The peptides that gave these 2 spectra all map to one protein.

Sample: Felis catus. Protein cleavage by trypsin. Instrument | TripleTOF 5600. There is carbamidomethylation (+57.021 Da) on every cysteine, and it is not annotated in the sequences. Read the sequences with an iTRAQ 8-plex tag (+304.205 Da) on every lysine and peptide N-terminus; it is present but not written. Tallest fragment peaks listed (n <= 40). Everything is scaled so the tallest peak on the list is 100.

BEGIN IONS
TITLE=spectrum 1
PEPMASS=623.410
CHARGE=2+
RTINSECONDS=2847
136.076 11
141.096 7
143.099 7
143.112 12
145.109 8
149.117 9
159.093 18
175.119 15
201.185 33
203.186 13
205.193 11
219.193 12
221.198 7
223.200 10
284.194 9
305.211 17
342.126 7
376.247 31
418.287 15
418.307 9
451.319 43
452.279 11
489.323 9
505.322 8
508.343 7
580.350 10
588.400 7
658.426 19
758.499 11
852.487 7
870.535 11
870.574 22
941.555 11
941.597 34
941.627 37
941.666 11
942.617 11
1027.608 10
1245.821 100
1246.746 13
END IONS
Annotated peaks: y(1) +R at 175.119, y(6) at 658.426, y(8) +LV at 870.574, b(1) +A at 376.247, b(3) +LV at 588.400, b(5) +AV at 758.499, parent at 1245.821, intact tag at 305.211
Top candidate: ALVAVLLSR
Probability correct: 98%

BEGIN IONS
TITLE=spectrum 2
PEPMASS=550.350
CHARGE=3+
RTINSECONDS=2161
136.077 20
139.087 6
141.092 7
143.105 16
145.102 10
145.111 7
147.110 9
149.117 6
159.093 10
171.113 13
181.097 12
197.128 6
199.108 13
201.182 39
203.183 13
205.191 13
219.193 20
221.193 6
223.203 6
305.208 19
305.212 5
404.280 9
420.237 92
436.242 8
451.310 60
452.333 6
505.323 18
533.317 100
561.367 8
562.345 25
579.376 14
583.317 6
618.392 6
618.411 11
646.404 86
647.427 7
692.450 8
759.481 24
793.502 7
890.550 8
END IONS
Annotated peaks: y(1) +K at 451.310, y(2) +Q at 579.376, y(3) +I at 692.450, y(4) +T at 793.502, y(5) +P at 890.550, b(1) +D at 420.237, b(2) +L at 533.317, b(3) +I at 646.404, b(4) +L at 759.481, y(2)-NH3 at 562.345, a(2) at 505.323, a(3) at 618.411, intact tag at 305.208
Top candidate: DLILPTIQK
Probability correct: 99%

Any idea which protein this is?
TOG domain-containing protein (GCN1, A0ABI7ZU50).